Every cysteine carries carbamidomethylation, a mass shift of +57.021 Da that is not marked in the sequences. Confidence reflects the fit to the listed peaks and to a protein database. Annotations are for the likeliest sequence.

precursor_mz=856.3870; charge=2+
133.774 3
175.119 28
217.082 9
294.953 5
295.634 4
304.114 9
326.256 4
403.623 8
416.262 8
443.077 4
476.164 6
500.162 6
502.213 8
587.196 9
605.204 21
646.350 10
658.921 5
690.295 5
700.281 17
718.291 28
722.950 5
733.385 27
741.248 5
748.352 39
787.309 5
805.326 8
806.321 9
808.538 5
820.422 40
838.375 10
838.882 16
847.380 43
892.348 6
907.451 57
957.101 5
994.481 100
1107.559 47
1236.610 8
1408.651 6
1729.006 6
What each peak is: y1 175.119, b2 217.082, b3 304.114, y3 416.262, b5 476.164, b6-H2O 587.196, b6 605.204, y5 646.350, a7 690.295, b7-H2O 700.281, b7 718.291, y6 733.385, y14^2 748.352, b8-H2O 787.309, b8 805.326, y7 820.422, precursor-H2O^2 847.380, b9 892.348, y8 907.451, y9 994.481, y10 1107.559, y11 1236.610, y13 1408.651
Top candidate: SESGDELSSSSTEQIR
Confidence: near certain, 99%
Could also be: none
Modifications: none; Formula: C66H110N20O33; Theoretical neutral mass: 1710.7544 Da; Mass error: +2.9 ppm; Bond coverage: 11 of 15; Taxon: Homo sapiens; Precursor neutral mass: 1710.759 Da

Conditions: organism=Homo sapiens. Fragmentation used: HCD.